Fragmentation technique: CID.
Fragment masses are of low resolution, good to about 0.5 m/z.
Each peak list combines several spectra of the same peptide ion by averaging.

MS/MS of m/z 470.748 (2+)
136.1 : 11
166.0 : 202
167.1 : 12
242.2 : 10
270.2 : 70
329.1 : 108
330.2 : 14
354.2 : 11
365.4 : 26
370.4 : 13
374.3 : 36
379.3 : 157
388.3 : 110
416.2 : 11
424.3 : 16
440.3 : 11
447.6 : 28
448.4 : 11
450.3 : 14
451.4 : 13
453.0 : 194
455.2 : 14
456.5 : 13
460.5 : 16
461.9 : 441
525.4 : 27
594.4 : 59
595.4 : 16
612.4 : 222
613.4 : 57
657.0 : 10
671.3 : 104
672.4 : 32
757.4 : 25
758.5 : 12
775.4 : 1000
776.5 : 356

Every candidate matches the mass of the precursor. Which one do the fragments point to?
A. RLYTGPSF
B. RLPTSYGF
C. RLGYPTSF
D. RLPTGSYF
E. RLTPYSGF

Choose D, RLPTGSYF.

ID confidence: confident, 98%
Assignments: 166.0 is y1, 329.1 is y2, 416.2 is y3, 671.3 is y6, 270.2 is b2, 525.4 is b5, 612.4 is b6, 775.4 is b7, 388.3 is b7++, 594.4 is b6-H2O, 757.4 is b7-H2O, 379.3 is b7-H2O++, 461.9 is prec-H2O++, 613.4 is b6 isotope, 672.4 is y6 isotope, 758.5 is b7-H2O isotope, 776.5 is b7 isotope